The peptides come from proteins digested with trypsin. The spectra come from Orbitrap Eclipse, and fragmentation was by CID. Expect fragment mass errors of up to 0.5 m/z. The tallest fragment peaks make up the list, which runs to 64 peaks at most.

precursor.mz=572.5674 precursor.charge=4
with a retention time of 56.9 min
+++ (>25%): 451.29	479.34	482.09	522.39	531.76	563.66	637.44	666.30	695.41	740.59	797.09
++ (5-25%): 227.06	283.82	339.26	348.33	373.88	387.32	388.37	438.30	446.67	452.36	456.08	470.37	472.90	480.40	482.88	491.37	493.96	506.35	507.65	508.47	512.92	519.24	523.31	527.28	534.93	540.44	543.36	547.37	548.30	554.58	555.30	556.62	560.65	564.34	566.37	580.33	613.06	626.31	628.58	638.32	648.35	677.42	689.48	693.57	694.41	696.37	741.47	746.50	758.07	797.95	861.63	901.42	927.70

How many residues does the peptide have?
The peptide has 14 residues.

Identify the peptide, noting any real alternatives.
{"[+304.2071]-ELPEQLQEHAIEDK[+304.2071]": "very high"}

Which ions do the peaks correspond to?
y1 = 451.29; y2 = 566.37; y2++ = 283.82; y3 = 695.41; y3++ = 348.33; y8++ = 637.44; y10++ = 758.07; y13++ = 927.70; b2 = 547.37; b5 = 901.42; b10++ = 740.59; b11++ = 797.09; b12++ = 861.63; y3-H2O = 677.42; b3-H2O = 626.31; a2 = 519.24; y1 isotope = 452.36; y3 isotope = 696.37

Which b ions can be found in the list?
b2, b5, b10, b11 and b12.

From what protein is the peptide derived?
Scaffold attachment factor B1 (SAFB, Q15424), residues 173 to 186.

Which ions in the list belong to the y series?
y1, y2, y3, y8, y10 and y13.